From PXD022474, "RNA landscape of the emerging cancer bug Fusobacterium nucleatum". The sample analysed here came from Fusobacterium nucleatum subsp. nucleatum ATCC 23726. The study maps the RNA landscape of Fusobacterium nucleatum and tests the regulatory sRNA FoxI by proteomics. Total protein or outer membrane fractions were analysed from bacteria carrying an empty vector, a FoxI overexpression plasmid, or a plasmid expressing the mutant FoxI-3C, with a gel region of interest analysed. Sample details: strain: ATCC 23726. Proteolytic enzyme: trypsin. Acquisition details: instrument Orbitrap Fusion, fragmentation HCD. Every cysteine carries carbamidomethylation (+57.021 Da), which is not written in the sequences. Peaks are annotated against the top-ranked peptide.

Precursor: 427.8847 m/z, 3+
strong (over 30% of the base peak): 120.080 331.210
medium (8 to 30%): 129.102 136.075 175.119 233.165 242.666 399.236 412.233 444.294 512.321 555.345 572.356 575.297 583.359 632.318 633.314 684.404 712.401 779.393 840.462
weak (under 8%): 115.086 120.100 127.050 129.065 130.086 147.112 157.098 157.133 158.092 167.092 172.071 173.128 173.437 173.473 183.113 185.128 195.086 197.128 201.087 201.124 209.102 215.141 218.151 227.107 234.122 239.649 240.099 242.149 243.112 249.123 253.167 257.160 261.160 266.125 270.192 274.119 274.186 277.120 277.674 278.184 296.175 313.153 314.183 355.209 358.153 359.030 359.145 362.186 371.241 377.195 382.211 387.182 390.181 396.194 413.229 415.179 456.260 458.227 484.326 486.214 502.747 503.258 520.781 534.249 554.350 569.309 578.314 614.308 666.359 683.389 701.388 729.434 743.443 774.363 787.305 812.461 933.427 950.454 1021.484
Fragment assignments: 147.112 y1 +K, 218.151 y2 +A, 355.209 y3 +H, 412.233 y4 +G, 575.297 y5 +Y, 632.318 y6 +G, 779.393 y7 +F, 950.454 y9 +GN, 1021.484 y10 +A, 261.160 b2 +FL, 503.258 b5 +AGN, 129.102 y1-H2O, 130.086 y1-NH3, 201.124 y2-NH3, 933.427 y9-NH3, 314.183 b3-H2O, 633.314 b6-NH3, 233.165 a2, 242.149 internal LAG, 243.112 internal AGN, 266.125 internal GHA, 358.153 internal YGH, 390.181 internal AGNF, 120.080 imm(F), 136.075 imm(Y)
Match: FLAGNFGYGHAK
Assignment confidence: 0.99
Elemental formula: C61H84N16O15; Intensity explained: 38%; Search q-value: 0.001; Taxon: Fusobacterium nucleatum; Order not fixed by the main ion series: F1-L2, G4-N5